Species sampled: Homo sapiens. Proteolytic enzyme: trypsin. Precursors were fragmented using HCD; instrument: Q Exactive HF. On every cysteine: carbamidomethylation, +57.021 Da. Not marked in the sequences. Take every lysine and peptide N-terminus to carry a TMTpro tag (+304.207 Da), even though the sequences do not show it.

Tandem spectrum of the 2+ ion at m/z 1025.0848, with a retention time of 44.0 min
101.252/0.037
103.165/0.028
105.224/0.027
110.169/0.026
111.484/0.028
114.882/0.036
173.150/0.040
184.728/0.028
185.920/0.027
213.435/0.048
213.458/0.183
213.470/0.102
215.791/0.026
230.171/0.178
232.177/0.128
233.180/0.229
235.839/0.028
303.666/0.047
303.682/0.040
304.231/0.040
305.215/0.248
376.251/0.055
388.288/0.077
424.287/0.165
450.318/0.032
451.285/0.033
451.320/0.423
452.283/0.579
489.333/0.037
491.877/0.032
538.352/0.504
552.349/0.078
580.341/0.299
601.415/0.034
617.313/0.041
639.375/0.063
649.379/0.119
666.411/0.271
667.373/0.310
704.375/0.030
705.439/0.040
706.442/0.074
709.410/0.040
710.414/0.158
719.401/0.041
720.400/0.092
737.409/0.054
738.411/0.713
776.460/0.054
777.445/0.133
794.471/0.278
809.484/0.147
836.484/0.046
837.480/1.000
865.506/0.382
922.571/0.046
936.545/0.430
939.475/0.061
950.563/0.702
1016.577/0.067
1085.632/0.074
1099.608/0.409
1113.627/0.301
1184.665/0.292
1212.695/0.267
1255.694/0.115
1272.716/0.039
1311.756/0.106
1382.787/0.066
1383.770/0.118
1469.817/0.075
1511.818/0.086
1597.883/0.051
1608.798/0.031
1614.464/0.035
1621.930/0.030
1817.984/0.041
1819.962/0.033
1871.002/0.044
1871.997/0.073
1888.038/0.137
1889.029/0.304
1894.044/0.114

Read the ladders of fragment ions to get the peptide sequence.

From precursor m/z 1025.0848 and charge 2+, the neutral mass comes to 2048.155 Da.

From a start of water plus a proton (19.018), the y ions read from the C-terminal end:
y1 451.320: +432.302 = K(+304.21)
y2 538.352: +87.032 = S
y3 666.411: +128.059 = Q
y4 794.471: +128.060 = Q
y5 865.506: +71.035 = A
y6 936.545: +71.039 = A
y7 1099.608: +163.063 = Y
y8 1212.695: +113.087 = L/I
y9 1311.756: +99.061 = V
y10 1382.787: +71.031 = A
y11 1469.817: +87.030 = S
y12 1597.883: +128.066 = Q
Delta (MH+ - last y): 451.28 = F with the terminal +304.21

b ions in order from the N-terminus, measured from a proton (1.007):
b1 452.283: +451.276 = F with the terminal +304.21
b2 580.341: +128.058 = Q
b3 667.373: +87.032 = S
b4 738.411: +71.038 = A
b5 837.480: +99.069 = V
b6 950.563: +113.083 = L/I
b7 1113.627: +163.064 = Y
b8 1184.665: +71.038 = A
b9 1255.694: +71.029 = A
b10 1383.770: +128.076 = Q
b11 1511.818: +128.048 = Q
The whole peptide (MH+ - H2O) lies 519.33 above the last b ion, matching possibly K(+304.21) + S (order not shown)

The sequence assigned to this spectrum is FQSAVLYAAQQSK, and its computed mass is 2048.155 Da. The steps do not tell L from I, so the letters chosen there are not shown by the ladders.

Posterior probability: 0.99
Matched peaks: 837.480 [b5], 738.411 [b4], 950.563 [b6], 452.283 [b1], 538.352 [y2], 936.545 [y6], 451.320 [y1], 1099.608 [y7], 865.506 [y5], 667.373 [b3], 1113.627 [b7], 580.341 [b2], 1184.665 [b8], 794.471 [y4], 666.411 [y3], 1212.695 [y8], 305.215 [intact tag], 424.287 [a1], 710.414 [a4], 809.484 [a5], 777.445 [y4-NH3], 649.379 [y3-NH3], 1383.770 [b10], 1255.694 [b9], 1311.756 [y9], 720.400 [b4-H2O], 1511.818 [b11], 552.349 [a2], 1469.817 [y11], 1085.632 [a7], 1016.577 [p-NH3++], 1382.787 [y10], 639.375 [a3], 776.460 [y4-H2O], 1597.883 [y12], 922.571 [a6]